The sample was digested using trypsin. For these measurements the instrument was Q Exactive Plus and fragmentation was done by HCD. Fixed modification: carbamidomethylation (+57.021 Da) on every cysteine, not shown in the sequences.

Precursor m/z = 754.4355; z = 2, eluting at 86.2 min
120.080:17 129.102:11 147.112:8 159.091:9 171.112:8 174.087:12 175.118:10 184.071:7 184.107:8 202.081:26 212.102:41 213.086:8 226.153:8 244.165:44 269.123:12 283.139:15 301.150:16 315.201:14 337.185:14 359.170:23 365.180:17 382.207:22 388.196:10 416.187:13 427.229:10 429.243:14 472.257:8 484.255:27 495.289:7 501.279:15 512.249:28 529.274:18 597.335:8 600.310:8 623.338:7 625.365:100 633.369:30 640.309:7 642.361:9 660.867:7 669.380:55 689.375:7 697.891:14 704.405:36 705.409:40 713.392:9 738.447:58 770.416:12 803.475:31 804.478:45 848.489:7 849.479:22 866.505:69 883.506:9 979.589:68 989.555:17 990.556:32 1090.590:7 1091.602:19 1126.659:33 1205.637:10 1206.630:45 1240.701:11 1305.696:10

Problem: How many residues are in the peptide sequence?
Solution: Number of residues: 14.

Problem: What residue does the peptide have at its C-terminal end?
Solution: K (lysine).

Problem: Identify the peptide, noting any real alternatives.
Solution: LGPNFLQLPVNAPK (confident, 99%)

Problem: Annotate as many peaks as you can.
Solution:
120.080: imm. F
129.102: y1-H2O
147.112: y1
171.112: b2
184.107: internal PN-CO
212.102: internal PN
226.153: y2-H2O
244.165: y2
269.123: internal GPN
283.139: internal NAP
315.201: y3
359.170: internal PNF
365.180: b4-NH3
382.207: b4
429.243: y4
472.257: internal PNFL
501.279: a5
512.249: b5-NH3
529.274: b5
600.310: internal PNFLQ
625.365: y6
642.361: b6
660.867: y12-NH3(2+)
669.380: y12(2+)
689.375: y13-NH3(2+)
697.891: y13(2+)
713.392: internal PNFLQL
738.447: y7
770.416: b7
849.479: y8-NH3
866.505: y8
883.506: b8
979.589: y9
1126.659: y10
1240.701: y11

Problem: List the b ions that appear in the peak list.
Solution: b2, b4, b5, b6, b7 and b8.

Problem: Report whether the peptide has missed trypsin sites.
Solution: Zero missed sites.

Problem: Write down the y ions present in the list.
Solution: y1, y2, y3, y4, y6, y7, y8, y9, y10, y11, y12 and y13.

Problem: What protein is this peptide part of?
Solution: Catalase (AXG93_1162s1230, A0A176WQ60), residues 389 to 402; it is shared, with other genes numbering 1.